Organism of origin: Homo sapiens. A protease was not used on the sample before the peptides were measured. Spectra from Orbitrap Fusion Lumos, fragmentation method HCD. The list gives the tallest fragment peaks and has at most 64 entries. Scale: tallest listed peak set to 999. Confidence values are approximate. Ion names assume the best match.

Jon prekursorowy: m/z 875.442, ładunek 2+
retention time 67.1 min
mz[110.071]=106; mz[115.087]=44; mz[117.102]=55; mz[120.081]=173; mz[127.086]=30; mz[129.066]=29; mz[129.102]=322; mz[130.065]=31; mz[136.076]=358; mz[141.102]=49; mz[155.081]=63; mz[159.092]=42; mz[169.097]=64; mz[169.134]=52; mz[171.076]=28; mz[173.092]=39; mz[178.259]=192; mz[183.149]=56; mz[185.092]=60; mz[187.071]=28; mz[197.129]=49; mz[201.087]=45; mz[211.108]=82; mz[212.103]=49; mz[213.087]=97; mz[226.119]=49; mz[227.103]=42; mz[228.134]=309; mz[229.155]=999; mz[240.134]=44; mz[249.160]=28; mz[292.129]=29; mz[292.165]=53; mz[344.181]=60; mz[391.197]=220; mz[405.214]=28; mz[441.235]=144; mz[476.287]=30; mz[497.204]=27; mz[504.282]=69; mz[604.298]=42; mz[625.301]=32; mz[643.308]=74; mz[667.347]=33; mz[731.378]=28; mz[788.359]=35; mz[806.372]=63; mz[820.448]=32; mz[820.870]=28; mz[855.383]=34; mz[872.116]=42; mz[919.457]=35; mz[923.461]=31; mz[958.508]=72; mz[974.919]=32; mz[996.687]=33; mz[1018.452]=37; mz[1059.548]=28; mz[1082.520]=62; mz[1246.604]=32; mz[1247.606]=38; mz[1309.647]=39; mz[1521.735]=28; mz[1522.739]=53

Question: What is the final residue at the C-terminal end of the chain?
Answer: Leucine or isoleucine, i.e. L/I.

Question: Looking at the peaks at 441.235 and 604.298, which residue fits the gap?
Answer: Taking the difference yields 163.063, in agreement with tyrosine (Y), residue mass 163.063.

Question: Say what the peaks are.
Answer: {"229.16": "y2", "344.18": "y3", "441.24": "y4", "604.30": "y5", "1246.60": "y10", "1522.74": "y12", "228.13": "b2", "391.20": "b3", "504.28": "b4", "667.35": "b5", "958.51": "b7", "1059.55": "b8", "1309.65": "b10", "1521.74": "b12", "211.11": "b2-NH3", "476.29": "a4", "185.09": "internal PD-CO", "213.09": "internal PD", "292.13": "internal QY", "292.17": "internal YK", "405.21": "internal QYI", "136.08": "imm(Y)", "1247.61": "y10 M+1"}

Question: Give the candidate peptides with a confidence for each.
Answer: VQYIYKYTSYPDPI
Certainty: 0.99

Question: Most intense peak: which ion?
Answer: The peak at m/z 229.155 is y2: the last 2 residues (PI), charge 1+.

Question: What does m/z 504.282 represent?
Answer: That's b4 at m/z 504.282, in other words the first 4 residues (VQYI), charge 1+.

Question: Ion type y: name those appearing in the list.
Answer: y2, y3, y4, y5, y10 and y12.

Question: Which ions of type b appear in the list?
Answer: b2, b3, b4, b5, b7, b8, b10 and b12.